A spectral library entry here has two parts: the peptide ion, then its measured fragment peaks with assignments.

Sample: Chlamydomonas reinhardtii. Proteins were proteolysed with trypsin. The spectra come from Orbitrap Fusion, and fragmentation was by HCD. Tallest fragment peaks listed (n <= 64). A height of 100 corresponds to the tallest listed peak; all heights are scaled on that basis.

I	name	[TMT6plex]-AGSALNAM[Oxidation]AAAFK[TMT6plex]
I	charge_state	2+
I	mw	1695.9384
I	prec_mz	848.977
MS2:
173.462  5
173.482  7
230.170  17 "cleaved tag"
301.207  4 "b1"
301.244  2
317.202  3
362.577  2
376.276  17 "y1"
463.307  2
475.345  4
516.299  4 "b4"
523.344  5 "y2"
564.271  4
576.394  5
594.384  4 "y3"
629.382  4 "b5"
649.370  2
677.355  3
689.476  3
715.431  2 "a6"
734.412  13
736.461  3 "y5"
743.429  4 "b6"
748.385  6
781.955  3
790.530  3
805.424  4
808.476  6
814.467  4 "b7"
816.487  8
816.979  100 "precursor-64^2+"
819.489  4 "y6-64"
826.480  5
839.485  8
839.966  7 "precursor-18^2+"
865.445  4
890.535  2 "y7-64"
897.493  2
906.462  4
948.602  6
966.495  4
993.532  2
1004.573  4 "y8-64"
1007.500  2
1019.639  4
1023.518  3
1039.581  2 "b10-64"
1110.597  2
1117.659  3 "y9-64"
1120.584  3
1203.646  3
1221.635  6
1257.698  2
1303.672  2 "b12-18"
1332.756  3 "y12-64"
1339.705  3 "y11"
1379.772  2
1467.802  3
1475.823  5
1477.821  3
1478.835  7
1538.851  4
1539.837  7
1540.845  10
//
Conf.: firm, 99%

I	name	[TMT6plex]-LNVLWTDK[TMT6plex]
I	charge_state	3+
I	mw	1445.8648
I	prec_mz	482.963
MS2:
120.081  2
132.081  4
159.092  49 "immonium W"
170.060  4
173.467  5
173.486  2
175.119  2
187.087  4
199.087  4
230.171  12 "cleaved tag"
272.176  2
288.237  1
315.260  3 "a1"
316.185  2
343.255  8 "b1"
359.209  2
367.209  2
372.199  2
375.272  2
376.276  39 "y1"
380.708  2
381.206  7 "y4-17^2+"
428.267  4
429.304  2 "a2"
457.298  51 "b2"
457.373  1
472.298  4
490.304  2
491.303  45 "y2"
527.371  2
528.372  32 "a3"
546.308  1
548.321  1
555.373  4
556.366  100 "b3"
568.348  1
573.386  1
574.341  3 "y3-18"
575.329  2 "y3-17"
589.391  1
591.352  2
592.351  61 "y3"
602.336  2
631.362  3
635.293  1
637.388  2
641.456  8 "a4"
643.361  3
650.406  14
668.455  3
669.451  64 "b4"
686.475  4
697.409  3
726.470  2
738.471  1
744.449  2
760.421  5 "y4-18"
778.431  41 "y4"
783.516  2
799.519  2
827.527  5
828.518  2
855.532  3 "b5"
858.473  2
//
Conf.: firm, 99%

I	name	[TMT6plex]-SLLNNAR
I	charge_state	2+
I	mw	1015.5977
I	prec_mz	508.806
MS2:
112.087  3 "immonium R-17"
115.087  1
116.071  2
158.093  7 "y1-17"
175.119  25 "y1"
176.160  2
188.160  2
229.094  2 "internal-NN"
229.130  4 "y2-17"
230.171  17 "cleaved tag"
246.156  4 "y2"
248.181  2
289.207  3 "a1"
317.202  10 "b1"
326.142  2
343.173  5 "y3-17"
360.197  2 "y3"
376.276  3
386.233  3
402.291  4 "a2"
430.287  22 "b2"
440.187  2
447.316  2
457.216  4 "y4-17"
458.294  2
462.257  2
474.244  5 "y4"
476.268  10
483.263  2
486.806  1
487.797  2
491.780  2
493.804  2
499.803  11 "precursor-18^2+"
500.298  14 "precursor-17^2+"
515.377  3 "a3"
518.353  2
543.371  23 "b3"
560.399  3
587.326  8 "y5"
589.390  2
629.421  2 "a4"
657.415  30 "b4"
660.432  1
674.444  2
684.900  3
697.422  2
700.412  11 "y6"
743.462  5 "a5"
754.435  4 "b5-17"
757.474  2
768.462  3
769.454  2
770.438  2
771.457  24 "b5"
787.444  17
794.397  1
814.496  4
825.461  3 "b6-17"
841.468  5
842.484  16
844.470  4
859.479  100
887.472  3
//
Conf.: firm, 99%

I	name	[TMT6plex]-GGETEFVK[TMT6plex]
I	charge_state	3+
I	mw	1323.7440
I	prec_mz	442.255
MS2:
102.055  9 "immonium E"
120.081  49 "immonium F"
143.118  6
157.125  3
173.129  9
173.466  8
173.485  3
175.119  4
197.127  3
216.144  3
219.150  8
230.170  28 "cleaved tag"
248.178  9
253.166  21
257.087  4
262.170  3
263.192  23
278.651  5
327.215  6
330.269  3
331.255  2
343.171  2
344.213  8 "b2"
359.245  3 "y1-17"
360.234  4
375.273  3
376.276  100 "y1"
386.260  2
393.248  3
395.770  5
445.262  6 "a3"
458.307  6
473.247  19
474.259  3
475.345  48 "y2"
489.319  4
490.319  95
495.340  13
501.288  8
523.336  31
530.279  3
546.308  6 "a4"
549.352  3
556.293  18 "b4-18"
557.380  7
574.305  24 "b4"
589.387  18
608.427  19
622.415  20 "y3"
628.414  3
636.421  33
675.351  20 "a5"
685.336  4 "b5-18"
690.437  8
693.444  16
702.345  3
703.347  62 "b5"
709.473  16
719.458  40
737.469  31
808.536  6
822.422  7 "a6"
836.542  3
850.421  11 "b6"
//
Conf.: firm, 99%